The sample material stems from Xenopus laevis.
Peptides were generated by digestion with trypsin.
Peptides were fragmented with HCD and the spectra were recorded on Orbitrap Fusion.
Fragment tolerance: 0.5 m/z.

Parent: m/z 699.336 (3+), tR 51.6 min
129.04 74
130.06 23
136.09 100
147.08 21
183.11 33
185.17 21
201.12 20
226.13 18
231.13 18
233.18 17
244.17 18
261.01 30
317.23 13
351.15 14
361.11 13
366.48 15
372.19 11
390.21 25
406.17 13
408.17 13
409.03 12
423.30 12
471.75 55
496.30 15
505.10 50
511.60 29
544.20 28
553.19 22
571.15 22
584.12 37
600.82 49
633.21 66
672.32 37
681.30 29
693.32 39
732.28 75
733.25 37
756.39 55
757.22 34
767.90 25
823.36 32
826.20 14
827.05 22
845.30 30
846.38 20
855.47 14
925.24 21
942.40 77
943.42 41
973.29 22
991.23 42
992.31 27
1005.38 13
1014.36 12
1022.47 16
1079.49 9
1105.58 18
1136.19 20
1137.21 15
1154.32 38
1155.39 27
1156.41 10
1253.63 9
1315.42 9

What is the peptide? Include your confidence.
1) EAMDHPYFYPIVKDQSR, probability 0.99

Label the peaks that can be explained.
* 390.21 = y3
* 505.10 = y4
* 633.21 = y5
* 317.23 = y5 2+
* 732.28 = y6
* 845.30 = y7
* 423.30 = y7 2+
* 942.40 = y8
* 471.75 = y8 2+
* 1105.58 = y9
* 553.19 = y9 2+
* 584.12 = b5
* 991.23 = b8
* 496.30 = b8 2+
* 1154.32 = b9
* 544.20 = y9-H2O 2+
* 826.20 = b7-H2O
* 973.29 = b8-H2O
* 693.32 = prec-H2O 3+
* 136.09 = imm Y
* 733.25 = y6 isotope
* 846.38 = y7 isotope
* 943.42 = y8 isotope
* 992.31 = b8 isotope
* 1155.39 = b9 isotope

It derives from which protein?
Casein kinase II subunit alpha (csnk2a1, P28020), residues 317 to 333 (shared; other genes: 3).